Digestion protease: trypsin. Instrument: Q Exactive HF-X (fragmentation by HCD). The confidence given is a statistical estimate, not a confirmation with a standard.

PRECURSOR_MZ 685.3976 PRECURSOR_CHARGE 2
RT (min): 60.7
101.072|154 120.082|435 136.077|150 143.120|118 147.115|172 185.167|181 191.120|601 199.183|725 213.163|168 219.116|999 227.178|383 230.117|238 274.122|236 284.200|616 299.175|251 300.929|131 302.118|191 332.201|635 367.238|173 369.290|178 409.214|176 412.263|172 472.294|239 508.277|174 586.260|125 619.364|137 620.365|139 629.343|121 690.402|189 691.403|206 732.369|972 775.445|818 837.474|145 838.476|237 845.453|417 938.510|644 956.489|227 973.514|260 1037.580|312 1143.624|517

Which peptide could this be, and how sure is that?
LLGLQLPEDMIK
Match confidence: 0.99

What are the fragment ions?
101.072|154[imm. Q] 120.082|435[unassigned] 136.077|150[unassigned] 143.120|118[unassigned] 147.115|172[y1] 185.167|181[unassigned] 191.120|601[unassigned] 199.183|725[a2] 213.163|168[unassigned] 219.116|999[unassigned] 227.178|383[b2] 230.117|238[unassigned] 274.122|236[unassigned] 284.200|616[b3] 299.175|251[int GLQ] 300.929|131[unassigned] 302.118|191[unassigned] 332.201|635[unassigned] 367.238|173[unassigned] 369.290|178[unassigned] 409.214|176[unassigned] 412.263|172[int LGLQ] 472.294|239[unassigned] 508.277|174[unassigned] 586.260|125[int PEDMI] 619.364|137[unassigned] 620.365|139[unassigned] 629.343|121[unassigned] 690.402|189[unassigned] 691.403|206[unassigned] 732.369|972[y6] 775.445|818[unassigned] 837.474|145[unassigned] 838.476|237[unassigned] 845.453|417[y7] 938.510|644[unassigned] 956.489|227[y8-NH3] 973.514|260[y8] 1037.580|312[unassigned] 1143.624|517[y10]
Probably co-isolated: AFIVYPGIVFDK/2 at m/z 684.89, with 219.116: b2, 332.201: b3, 409.214: y3, 775.445: y7, 938.510: y8, 1037.580: y9